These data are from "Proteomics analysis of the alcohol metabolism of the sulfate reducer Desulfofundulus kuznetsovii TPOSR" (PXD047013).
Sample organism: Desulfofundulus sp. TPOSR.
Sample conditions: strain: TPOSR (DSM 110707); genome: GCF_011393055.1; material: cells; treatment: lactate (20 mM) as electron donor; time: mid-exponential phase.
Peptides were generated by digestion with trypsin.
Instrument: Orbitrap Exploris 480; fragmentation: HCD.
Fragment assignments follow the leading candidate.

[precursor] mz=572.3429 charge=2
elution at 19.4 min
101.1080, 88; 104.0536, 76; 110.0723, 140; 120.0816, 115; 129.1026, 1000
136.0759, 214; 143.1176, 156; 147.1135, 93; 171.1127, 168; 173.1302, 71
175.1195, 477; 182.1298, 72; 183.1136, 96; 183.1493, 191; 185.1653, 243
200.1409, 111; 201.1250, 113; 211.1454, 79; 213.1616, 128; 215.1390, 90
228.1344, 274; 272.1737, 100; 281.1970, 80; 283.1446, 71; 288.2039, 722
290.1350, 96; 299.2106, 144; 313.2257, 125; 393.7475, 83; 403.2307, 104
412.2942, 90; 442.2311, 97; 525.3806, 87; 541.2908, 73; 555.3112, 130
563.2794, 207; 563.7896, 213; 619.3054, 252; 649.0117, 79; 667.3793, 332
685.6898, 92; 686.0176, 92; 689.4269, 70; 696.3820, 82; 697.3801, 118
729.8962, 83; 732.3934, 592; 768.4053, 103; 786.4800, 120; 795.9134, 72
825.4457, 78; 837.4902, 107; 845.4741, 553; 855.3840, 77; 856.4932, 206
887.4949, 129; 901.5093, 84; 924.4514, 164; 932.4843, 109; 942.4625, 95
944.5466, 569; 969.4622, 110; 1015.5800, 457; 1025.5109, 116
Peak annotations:
a1	101.1080
internal AV-CO	143.1176
internal AV	171.1127
y1	175.1195
b2-H2O	182.1298
b2-NH3	183.1136
internal VL-CO	185.1653
b2	200.1409
internal VL	213.1616
internal LT	215.1390
b3-H2O	281.1970
y2	288.2039
b3	299.2106
y3	403.2307
b4	412.2942
b5	525.3806
y5	619.3054
y6	732.3934
y7	845.4741
b8	856.4932
y8	944.5466
y9	1015.5800
What it could be:
* KAVLLTDDIR (0.99)
Elemental formula: C50H90N14O16
Precursor mass error: +4.7 ppm
Intensity explained: 48%
Bond coverage: 8 of 9
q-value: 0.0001
Observed mass: 1142.671 Da
Order not shown by the fragments: T6-D7